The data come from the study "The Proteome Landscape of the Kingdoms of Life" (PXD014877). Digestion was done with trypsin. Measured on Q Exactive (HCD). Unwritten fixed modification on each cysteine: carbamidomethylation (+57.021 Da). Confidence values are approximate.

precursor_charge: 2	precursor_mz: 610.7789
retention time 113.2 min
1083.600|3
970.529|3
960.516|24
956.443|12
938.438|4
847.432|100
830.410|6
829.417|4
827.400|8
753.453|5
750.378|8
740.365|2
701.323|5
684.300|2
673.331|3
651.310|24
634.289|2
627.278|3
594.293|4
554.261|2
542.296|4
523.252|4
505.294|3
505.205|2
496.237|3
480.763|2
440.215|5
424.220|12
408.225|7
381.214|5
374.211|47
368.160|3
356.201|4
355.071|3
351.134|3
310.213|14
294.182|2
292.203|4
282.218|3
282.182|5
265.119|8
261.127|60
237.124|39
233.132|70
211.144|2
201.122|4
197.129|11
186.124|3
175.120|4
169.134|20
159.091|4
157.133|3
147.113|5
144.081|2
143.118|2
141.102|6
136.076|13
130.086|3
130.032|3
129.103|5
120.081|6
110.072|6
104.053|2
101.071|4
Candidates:
- TYESLMDFSK - confident, 98%
PTMs: none; Matched intensity: 19%; Protein match: Hydroxyacyl-coenzyme A dehydrogenase, mitochondrial (HADH, A0A8V0XIM8); Organism: Gallus gallus
Fragment annotation:
  147.113 y1
  381.214 y3
  496.237 y4
  627.278 y5
  740.365 y6
  827.400 y7
  956.443 y8
  265.119 b2
  129.103 y1-H2O
  130.086 y1-NH3
  938.438 y8-H2O
  237.124 a2
  104.053 immonium M
  120.081 immonium F
  136.076 immonium Y